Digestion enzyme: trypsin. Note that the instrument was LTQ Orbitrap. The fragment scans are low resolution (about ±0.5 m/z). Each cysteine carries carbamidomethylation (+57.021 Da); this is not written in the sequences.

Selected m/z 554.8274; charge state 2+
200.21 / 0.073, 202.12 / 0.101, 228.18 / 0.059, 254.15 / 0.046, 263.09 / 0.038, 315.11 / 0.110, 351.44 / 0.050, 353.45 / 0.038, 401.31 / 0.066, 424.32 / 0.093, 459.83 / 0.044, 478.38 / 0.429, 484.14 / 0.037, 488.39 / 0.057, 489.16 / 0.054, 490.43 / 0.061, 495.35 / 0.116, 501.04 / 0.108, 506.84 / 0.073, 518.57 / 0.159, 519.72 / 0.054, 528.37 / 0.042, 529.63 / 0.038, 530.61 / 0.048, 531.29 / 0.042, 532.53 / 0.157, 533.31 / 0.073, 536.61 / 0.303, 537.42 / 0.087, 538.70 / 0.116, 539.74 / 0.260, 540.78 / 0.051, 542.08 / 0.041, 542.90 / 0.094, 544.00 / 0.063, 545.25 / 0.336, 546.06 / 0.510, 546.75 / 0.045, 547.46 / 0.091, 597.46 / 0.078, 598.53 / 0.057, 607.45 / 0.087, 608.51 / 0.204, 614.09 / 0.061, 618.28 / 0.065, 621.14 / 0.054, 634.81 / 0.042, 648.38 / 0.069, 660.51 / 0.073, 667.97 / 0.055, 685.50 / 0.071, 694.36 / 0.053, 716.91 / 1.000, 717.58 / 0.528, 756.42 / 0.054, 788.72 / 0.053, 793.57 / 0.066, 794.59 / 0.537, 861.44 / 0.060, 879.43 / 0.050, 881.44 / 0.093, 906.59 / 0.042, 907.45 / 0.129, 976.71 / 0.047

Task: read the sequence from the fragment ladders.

The 2+ precursor ion, m/z 554.8274, has neutral mass 1107.640 Da.

y series, reading in from the C-terminus, initial value water plus a proton (19.018):
y 254.15: +235.13 = residues not identified by this step
y 353.45: +99.30 = V
y 424.32: +70.87 = A
y 495.35: +71.03 = A
y 608.51: +113.16 = L/I
y 794.59: +186.08 = W
y 907.45: +112.86 = L/I
Between the last y ion and the whole peptide (MH+): 201.20 = a gap consistent with N + S

b series, reading in from the N-terminus, initial value a proton (1.007):
b2 202.12: +201.11 = a gap consistent with N + S
b3 315.11: +112.99 = L/I
b4 501.04: +185.93 = W
b6 685.50: +184.46 = a gap consistent with A + L/I, or P + S
b7 756.42: +70.92 = A
From the final b ion to the full peptide (MH+, water subtracted): 334.22 = residues not identified by this step

That gives [201.11]LWLAAV[235.13]; these steps do not settle the rest. L stands for leucine or isoleucine, which have the same mass.

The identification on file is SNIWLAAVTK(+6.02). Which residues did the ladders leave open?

201.11 = SN (calculated 201.075)
235.13 = TK(+6.02) (calculated 235.163)
Peptide mass: 1107.638 Da (calculated).

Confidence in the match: very high
What each peak is:
y7: 794.59
precursor-18^2+: 546.06
y6: 608.51
y8: 907.45
y5: 495.35
b3: 315.11
b4: 501.04
b2: 202.12
y4: 424.32
b5-17: 597.46
b6: 685.50
b7: 756.42
y2: 254.15
y3: 353.45
b4-17: 484.14